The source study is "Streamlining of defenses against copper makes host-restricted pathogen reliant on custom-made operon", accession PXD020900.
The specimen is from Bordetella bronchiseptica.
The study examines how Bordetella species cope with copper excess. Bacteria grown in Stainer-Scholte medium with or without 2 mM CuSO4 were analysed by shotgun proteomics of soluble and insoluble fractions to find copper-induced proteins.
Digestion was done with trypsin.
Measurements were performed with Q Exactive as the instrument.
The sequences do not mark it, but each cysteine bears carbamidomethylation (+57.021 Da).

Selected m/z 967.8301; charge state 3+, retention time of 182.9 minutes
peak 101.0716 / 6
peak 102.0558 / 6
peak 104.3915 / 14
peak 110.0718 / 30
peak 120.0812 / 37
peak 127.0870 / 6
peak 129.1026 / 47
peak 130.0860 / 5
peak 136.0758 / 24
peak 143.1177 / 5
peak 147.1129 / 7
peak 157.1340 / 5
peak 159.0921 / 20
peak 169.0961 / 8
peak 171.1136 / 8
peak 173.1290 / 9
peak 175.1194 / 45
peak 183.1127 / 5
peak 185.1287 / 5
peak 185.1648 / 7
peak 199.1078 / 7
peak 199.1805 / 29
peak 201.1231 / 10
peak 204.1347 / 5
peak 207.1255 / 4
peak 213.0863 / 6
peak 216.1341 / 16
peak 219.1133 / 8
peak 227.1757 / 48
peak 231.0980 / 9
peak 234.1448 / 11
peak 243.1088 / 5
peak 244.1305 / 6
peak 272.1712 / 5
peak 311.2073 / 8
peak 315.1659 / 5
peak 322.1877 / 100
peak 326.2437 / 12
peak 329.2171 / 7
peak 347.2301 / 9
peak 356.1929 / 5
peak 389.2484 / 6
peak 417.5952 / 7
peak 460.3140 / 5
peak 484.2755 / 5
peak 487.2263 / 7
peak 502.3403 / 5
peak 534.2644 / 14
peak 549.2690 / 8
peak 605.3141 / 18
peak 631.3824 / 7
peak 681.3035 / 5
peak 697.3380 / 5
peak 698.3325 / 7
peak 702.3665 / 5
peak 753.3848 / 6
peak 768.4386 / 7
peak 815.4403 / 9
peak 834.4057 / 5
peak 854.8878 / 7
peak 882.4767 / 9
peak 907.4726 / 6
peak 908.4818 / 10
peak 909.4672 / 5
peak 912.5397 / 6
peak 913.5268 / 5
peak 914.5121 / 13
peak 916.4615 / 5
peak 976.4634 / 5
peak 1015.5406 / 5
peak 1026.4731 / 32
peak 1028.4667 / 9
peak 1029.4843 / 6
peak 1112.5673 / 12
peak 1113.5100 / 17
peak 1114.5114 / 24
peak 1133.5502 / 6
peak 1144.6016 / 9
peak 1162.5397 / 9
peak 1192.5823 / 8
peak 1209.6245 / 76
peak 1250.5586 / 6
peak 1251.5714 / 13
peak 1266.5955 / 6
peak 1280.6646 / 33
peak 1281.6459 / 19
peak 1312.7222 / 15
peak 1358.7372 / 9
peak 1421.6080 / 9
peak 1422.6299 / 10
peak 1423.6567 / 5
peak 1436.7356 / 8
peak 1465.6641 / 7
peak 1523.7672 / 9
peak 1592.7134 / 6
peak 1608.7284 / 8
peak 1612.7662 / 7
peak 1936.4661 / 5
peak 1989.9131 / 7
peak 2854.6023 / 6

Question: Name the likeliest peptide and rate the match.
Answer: SKLNQMLVTEFSSGVAPTENHEILTR, 99%

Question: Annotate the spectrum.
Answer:
Q immonium	101.0716
E immonium	102.0558
H immonium	110.0718
F immonium	120.0812
y1	175.1194
b2-NH3	199.1078
b2	216.1341
internal SGV	244.1305
b3-H2O	311.2073
internal SGVA	315.1659
b3	329.2171
internal LNQ	356.1929
y3	389.2484
y4	502.3403
y10++	605.3141
y5	631.3824
b6	702.3665
y14-H2O++	753.3848
y6	768.4386
b7	815.4403
y7	882.4767
b8	914.5121
b9	1015.5406
y9	1112.5673
b10	1144.6016
y10-NH3	1192.5823
y10	1209.6245
y11	1280.6646
y13	1436.7356
y14	1523.7672
Looks chimeric with: LIVWGNHSPTMYPDFR (2+, m/z 966.97): b2 227.1757, y2 322.1877, b3 326.2437, y4 534.2644, b8 907.4726, y8 1026.4731, y10 1250.5586